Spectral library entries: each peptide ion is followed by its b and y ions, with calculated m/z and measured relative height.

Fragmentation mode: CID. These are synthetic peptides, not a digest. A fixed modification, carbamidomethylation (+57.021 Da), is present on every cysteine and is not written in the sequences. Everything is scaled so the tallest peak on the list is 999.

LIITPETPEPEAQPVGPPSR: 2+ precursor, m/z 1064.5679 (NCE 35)
441.307 60 b4
456.257 50 y4
513.278 110 y5
567.799 20 y11^2
667.403 30 b6
680.846 60 y13^2
709.399 390 y7
731.370 70 y14^2
768.450 110 b7
837.458 80 y8
844.418 999 y16^2
894.942 539 y17^2
908.495 50 y9
951.484 110 y18^2
994.546 80 b9
1037.537 10 y10
1134.590 300 y11
1220.641 20 b11
1263.633 20 y12
1291.678 30 b12
1360.686 799 y13
1419.737 170 b13
1461.733 130 y14
1590.776 20 y15
1615.858 60 b15
1672.879 30 b16
1687.829 360 y16
1788.876 30 y17

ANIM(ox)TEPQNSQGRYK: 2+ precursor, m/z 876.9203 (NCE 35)
299.171 20 b3
310.176 10 y2
446.207 50 b4
466.277 20 y3
523.299 90 y4
539.275 60 y9^2
547.254 30 b5
651.357 70 y5
654.321 20 y11^2
676.297 150 b6
722.336 20 b13^2
727.838 150 y12^2
738.389 100 y6
773.350 20 b7
784.380 170 y13^2
803.868 60 b14^2
841.402 150 y14^2
852.432 110 y7
980.491 30 y8
1077.544 999 y9
1102.483 10 b10
1206.586 120 y10
1230.542 20 b11
1307.634 140 y11
1443.665 30 b13
1454.669 40 y12
1606.728 20 b14

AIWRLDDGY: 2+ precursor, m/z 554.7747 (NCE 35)
182.081 120 y1
185.128 150 b2
239.103 140 y2
354.130 120 y3
371.208 30 b3
435.727 20 b7^2
462.714 320 y7^2
464.238 60 b8^2
469.157 110 y4
519.256 120 y8^2
527.309 390 b4
582.241 110 y5
640.393 200 b5
738.342 160 y6
755.420 280 b6
870.447 300 b7
924.421 999 y7
927.468 320 b8

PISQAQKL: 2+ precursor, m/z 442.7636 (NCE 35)
132.102 10 y1
211.144 220 b2
260.197 120 y2
298.176 40 b3
377.216 80 b7^2
388.255 30 y3
394.237 10 y7^2
426.235 80 b4
459.293 60 y4
497.272 70 b5
587.351 40 y5
625.330 250 b6
674.383 999 y6
753.425 80 b7
787.467 70 y7

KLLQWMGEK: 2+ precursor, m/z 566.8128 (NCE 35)
242.186 75 b2
333.177 137 y3
355.270 75 b3
446.223 25 y7^2
464.217 112 y4
483.329 25 b4
502.765 25 y8^2
650.297 300 y5
669.408 50 b5
778.355 275 y6
800.449 112 b6
857.470 37 b7
891.439 999 y7
986.513 262 b8
1004.523 812 y8